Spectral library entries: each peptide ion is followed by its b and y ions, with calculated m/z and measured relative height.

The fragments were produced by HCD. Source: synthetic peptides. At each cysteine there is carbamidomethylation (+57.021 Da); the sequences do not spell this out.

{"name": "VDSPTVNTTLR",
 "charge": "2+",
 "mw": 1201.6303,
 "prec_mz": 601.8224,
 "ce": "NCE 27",
 "peaks": [[451.26, 100.0, "y8 2+"], [494.77, 63.0, "y9 2+"], [604.34, 36.0, "y5"], [215.10, 33.0, "b2"], [901.51, 28.0, "y8"], [804.46, 17.0, "y7"], [988.54, 16.0, "y9"], [703.41, 15.0, "y6"], [302.13, 14.0, "b3"], [490.30, 9.0, "y4"], [1103.57, 9.0, "y10"], [175.12, 4.0, "y1"], [389.25, 4.0, "y3"], [288.20, 2.0, "y2"], [402.73, 2.0, "y7 2+"], [500.24, 2.0, "b5"], [399.19, 1.0, "b4"], [599.30, 1.0, "b6"]]}

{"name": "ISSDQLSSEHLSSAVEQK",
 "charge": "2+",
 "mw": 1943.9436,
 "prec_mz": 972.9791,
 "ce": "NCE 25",
 "peaks": [[1301.63, 100.0, "y12"], [748.38, 67.0, "y7"], [872.92, 66.0, "y16 2+"], [275.17, 58.0, "y2"], [1197.57, 56.0, "b11"], [998.53, 47.0, "y9"], [1670.79, 47.0, "b16"], [1414.72, 46.0, "y13"], [771.89, 45.0, "y14 2+"], [404.21, 43.0, "y3"], [1214.60, 43.0, "y11"], [661.35, 40.0, "y6"], [1541.74, 38.0, "b15"], [1084.49, 37.0, "b10"], [531.24, 36.0, "b5"], [916.44, 34.0, "y17 2+"], [861.47, 30.0, "y8"], [899.93, 27.0, "b17 2+"], [503.28, 25.0, "y4"], [574.32, 25.0, "y5"], [644.33, 24.0, "b6"], [829.41, 20.0, "y15 2+"], [147.11, 19.0, "y1"], [1127.57, 19.0, "y10"], [1284.61, 19.0, "b12"], [1442.68, 18.0, "b14"], [947.43, 15.0, "b9"], [1798.85, 13.0, "b17"]]}

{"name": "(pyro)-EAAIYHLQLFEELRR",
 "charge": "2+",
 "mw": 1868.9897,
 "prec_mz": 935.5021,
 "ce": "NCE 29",
 "peaks": [[175.12, 100.0, "y1"], [667.32, 42.0, "b6"], [752.41, 32.0, "y11 2+"], [367.20, 30.0, "b4"], [670.88, 29.0, "y10 2+"], [573.35, 27.0, "y4"], [780.40, 27.0, "b7"], [908.46, 27.0, "b8"], [444.30, 23.0, "y3"], [1695.89, 18.0, "b14"], [1090.60, 15.0, "y8"], [849.46, 14.0, "y6"], [1021.55, 13.0, "b9"], [1297.66, 13.0, "b11"], [962.54, 11.0, "y7"], [1203.68, 10.0, "y9"], [1426.70, 10.0, "b12"], [1340.74, 8.0, "y10"], [530.26, 7.0, "b5"], [848.45, 7.0, "b14 2+"], [331.22, 6.0, "y2"], [702.39, 6.0, "y5"], [1168.61, 6.0, "b10"], [602.35, 4.0, "y9 2+"], [844.47, 4.0, "y13 2+"]]}

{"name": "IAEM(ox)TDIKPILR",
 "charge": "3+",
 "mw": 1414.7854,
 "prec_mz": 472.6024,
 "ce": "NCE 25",
 "peaks": [[651.86, 100.0, "y11 2+"], [616.34, 52.0, "y10 2+"], [498.34, 19.0, "y4"], [185.13, 12.0, "b2"], [551.82, 10.0, "y9 2+"], [370.26, 6.0, "y6 2+"], [677.28, 5.0, "b6"], [249.67, 3.0, "y4 2+"], [478.30, 3.0, "y8 2+"], [626.43, 3.0, "y5"], [175.12, 2.0, "y1"], [739.52, 2.0, "y6"], [955.59, 2.0, "y8"], [313.72, 1.0, "y5 2+"], [854.55, 1.0, "y7"]]}

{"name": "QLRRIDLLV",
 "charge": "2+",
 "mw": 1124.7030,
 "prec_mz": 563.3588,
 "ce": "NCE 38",
 "peaks": [[391.74, 100.0, "b6 2+"], [504.82, 14.0, "b8 2+"], [554.35, 12.0, "b4"], [448.28, 9.0, "b7 2+"], [231.17, 7.0, "y2"], [277.68, 6.0, "b4 2+"], [118.09, 4.0, "y1"], [334.22, 2.0, "b5 2+"], [728.47, 2.0, "y6"], [398.25, 1.0, "b3"], [499.33, 1.0, "y8 2+"]]}

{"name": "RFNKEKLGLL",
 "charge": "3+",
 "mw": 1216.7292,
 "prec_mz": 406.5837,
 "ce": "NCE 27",
 "peaks": [[543.82, 100.0, "b9 2+"], [132.10, 47.0, "y1"], [487.28, 23.0, "b8 2+"], [418.22, 10.0, "b3"], [458.77, 10.0, "b7 2+"], [672.43, 10.0, "y6"], [543.39, 7.0, "y5"], [304.18, 6.0, "b2"], [546.31, 6.0, "b4"], [402.23, 5.0, "b6 2+"], [245.19, 4.0, "y2"], [338.18, 3.0, "b5 2+"], [675.36, 3.0, "b5"], [400.77, 2.0, "y7 2+"], [803.45, 2.0, "b6"], [916.54, 2.0, "b7"], [973.56, 2.0, "b8"], [415.29, 1.0, "y4"]]}

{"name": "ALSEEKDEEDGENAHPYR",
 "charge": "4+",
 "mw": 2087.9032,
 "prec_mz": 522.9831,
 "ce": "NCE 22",
 "peaks": [[635.60, 100.0, "y16 3+"], [185.13, 11.0, "b2"], [606.59, 4.0, "y15 3+"], [529.74, 3.0, "y9 2+"], [563.58, 3.0, "y14 3+"], [673.30, 3.0, "y17 3+"], [472.22, 2.0, "y8 2+"], [530.25, 2.0, "b5"]]}

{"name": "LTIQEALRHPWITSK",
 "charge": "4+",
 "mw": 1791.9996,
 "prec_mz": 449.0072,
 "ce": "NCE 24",
 "peaks": [[560.65, 100.0, "y14 3+"], [526.96, 92.0, "y13 3+"], [366.21, 36.0, "y6 2+"], [733.40, 28.0, "y12 2+"], [449.25, 23.0, "b11 3+"], [669.37, 19.0, "y11 2+"], [215.14, 16.0, "b2"], [489.27, 12.0, "y12 3+"], [604.85, 6.0, "y10 2+"], [448.28, 4.0, "y4"], [731.41, 4.0, "y6"], [335.19, 3.0, "y3"], [531.81, 3.0, "b9 2+"], [634.36, 3.0, "y5"], [925.55, 3.0, "b8"], [147.11, 2.0, "y1"], [463.28, 2.0, "b8 2+"], [569.33, 2.0, "y9 2+"], [673.37, 2.0, "b11 2+"]]}

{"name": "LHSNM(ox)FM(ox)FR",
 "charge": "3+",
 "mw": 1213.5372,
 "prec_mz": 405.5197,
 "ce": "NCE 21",
 "peaks": [[469.22, 100.0, "y3"], [616.29, 73.0, "y4"], [322.19, 71.0, "y2"], [452.23, 64.0, "b4"], [300.13, 61.0, "b5 2+"], [599.26, 60.0, "b5"], [251.15, 28.0, "b2"], [308.65, 18.0, "y4 2+"], [746.33, 12.0, "b6"], [175.12, 11.0, "y1"], [382.17, 11.0, "y5 2+"], [373.67, 10.0, "b6 2+"], [447.19, 7.0, "b7 2+"], [235.12, 5.0, "y3 2+"], [551.23, 5.0, "y8 2+"], [482.70, 4.0, "y7 2+"], [439.19, 3.0, "y6 2+"], [338.18, 2.0, "b3"], [763.33, 2.0, "y5"], [893.36, 2.0, "b7"]]}

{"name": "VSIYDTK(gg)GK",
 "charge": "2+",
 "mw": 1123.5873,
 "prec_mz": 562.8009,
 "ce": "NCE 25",
 "peaks": [[825.41, 100.0, "y6"], [662.35, 45.0, "y5"], [938.49, 36.0, "y7"], [469.75, 29.0, "y7 2+"], [1025.53, 27.0, "y8"], [187.11, 22.0, "b2"], [513.27, 14.0, "y8 2+"], [547.32, 14.0, "y4"], [300.19, 6.0, "b3"], [204.13, 5.0, "y2"], [413.21, 4.0, "y6 2+"], [446.27, 4.0, "y3"], [463.26, 3.0, "b4"], [578.28, 2.0, "b5"], [921.47, 2.0, "b7"], [147.11, 1.0, "y1"]]}

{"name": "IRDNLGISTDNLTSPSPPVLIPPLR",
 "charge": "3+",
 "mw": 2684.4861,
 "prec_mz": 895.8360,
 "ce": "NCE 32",
 "peaks": [[482.31, 100.0, "y4"], [501.33, 97.0, "y9 2+"], [1185.74, 57.0, "y11"], [1001.65, 31.0, "y9"], [782.45, 27.0, "b7"], [904.60, 23.0, "y8"], [1272.77, 19.0, "y12"], [1199.60, 17.0, "b11"], [1373.82, 15.0, "y13"], [1085.56, 14.0, "b10"], [1500.77, 14.0, "b14"], [708.48, 12.0, "y6"], [595.39, 11.0, "y5"], [656.85, 11.0, "b12 2+"], [1088.68, 10.0, "y10"], [669.37, 8.0, "b6"], [1312.69, 8.0, "b12"], [1413.73, 8.0, "b13"], [1684.85, 8.0, "b16"], [452.80, 7.0, "y8 2+"], [612.35, 7.0, "b5"], [600.30, 6.0, "b11 2+"], [869.48, 6.0, "b8"], [807.55, 5.0, "y7"], [175.12, 4.0, "y1"], [593.37, 4.0, "y11 2+"], [970.53, 4.0, "b9"], [241.66, 3.0, "y4 2+"], [385.26, 3.0, "y3"], [499.26, 3.0, "b4"], [707.37, 3.0, "b13 2+"], [270.19, 2.0, "b2"], [543.28, 2.0, "b10 2+"], [636.89, 2.0, "y12 2+"], [750.89, 2.0, "b14 2+"], [952.53, 2.0, "y18 2+"], [385.22, 1.0, "b3"], [939.98, 1.0, "b18 2+"], [1046.06, 1.0, "b20 2+"], [1102.60, 1.0, "b21 2+"]]}